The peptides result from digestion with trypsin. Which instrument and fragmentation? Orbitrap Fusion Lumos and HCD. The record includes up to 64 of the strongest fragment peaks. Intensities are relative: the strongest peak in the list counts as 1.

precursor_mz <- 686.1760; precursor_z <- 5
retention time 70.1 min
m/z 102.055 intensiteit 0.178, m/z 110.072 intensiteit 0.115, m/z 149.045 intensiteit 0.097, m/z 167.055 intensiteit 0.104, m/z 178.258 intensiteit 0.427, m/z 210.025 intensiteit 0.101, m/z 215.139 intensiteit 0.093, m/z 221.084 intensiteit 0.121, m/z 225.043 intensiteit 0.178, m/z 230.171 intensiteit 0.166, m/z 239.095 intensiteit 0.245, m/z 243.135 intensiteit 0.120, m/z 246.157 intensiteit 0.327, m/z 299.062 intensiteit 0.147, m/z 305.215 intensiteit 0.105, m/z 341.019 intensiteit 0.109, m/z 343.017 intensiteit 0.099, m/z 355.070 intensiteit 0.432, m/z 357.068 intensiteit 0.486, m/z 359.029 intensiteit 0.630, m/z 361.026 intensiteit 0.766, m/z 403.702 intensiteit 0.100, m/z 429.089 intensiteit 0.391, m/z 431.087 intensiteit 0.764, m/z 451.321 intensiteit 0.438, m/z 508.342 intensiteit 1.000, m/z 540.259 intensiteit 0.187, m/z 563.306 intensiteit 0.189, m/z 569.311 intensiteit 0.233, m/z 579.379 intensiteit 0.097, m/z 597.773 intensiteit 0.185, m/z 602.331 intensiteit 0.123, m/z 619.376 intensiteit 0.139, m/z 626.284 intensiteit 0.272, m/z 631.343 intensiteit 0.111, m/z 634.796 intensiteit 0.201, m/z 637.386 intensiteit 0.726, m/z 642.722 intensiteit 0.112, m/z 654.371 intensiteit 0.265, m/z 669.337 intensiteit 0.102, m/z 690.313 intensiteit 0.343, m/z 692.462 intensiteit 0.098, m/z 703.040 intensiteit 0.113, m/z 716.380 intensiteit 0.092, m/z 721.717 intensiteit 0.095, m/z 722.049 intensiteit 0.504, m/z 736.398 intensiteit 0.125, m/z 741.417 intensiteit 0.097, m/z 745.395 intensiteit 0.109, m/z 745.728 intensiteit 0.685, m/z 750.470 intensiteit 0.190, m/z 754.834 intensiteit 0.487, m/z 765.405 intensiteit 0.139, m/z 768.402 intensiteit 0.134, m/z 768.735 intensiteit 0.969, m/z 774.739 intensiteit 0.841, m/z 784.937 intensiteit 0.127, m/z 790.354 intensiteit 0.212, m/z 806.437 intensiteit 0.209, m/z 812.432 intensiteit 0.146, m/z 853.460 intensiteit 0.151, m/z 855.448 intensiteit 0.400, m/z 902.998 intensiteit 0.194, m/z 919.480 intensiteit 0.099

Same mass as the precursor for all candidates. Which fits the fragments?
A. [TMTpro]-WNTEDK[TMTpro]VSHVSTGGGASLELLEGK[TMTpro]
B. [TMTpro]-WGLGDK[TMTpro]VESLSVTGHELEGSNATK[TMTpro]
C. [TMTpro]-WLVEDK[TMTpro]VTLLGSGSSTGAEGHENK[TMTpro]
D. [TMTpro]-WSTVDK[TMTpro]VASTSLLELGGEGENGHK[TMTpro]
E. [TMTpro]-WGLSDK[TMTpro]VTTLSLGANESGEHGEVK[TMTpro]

(A)

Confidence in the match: 0.90
Fragment matches:
ion	m/z
y1	451.321
y2	508.342
y3	637.386
y4	750.470
b7++	741.417
b8++	784.937
b9++	853.460
b9+++	569.311
b10++	902.998
b10+++	602.331
b11+++	631.343
b14+++	703.040
b15+++	722.049
b16+++	745.728
b17+++	774.739
b18+++	812.432
b19+++	855.448
y3-H2O	619.376
imm. E	102.055
imm. H	110.072
intact tag	305.215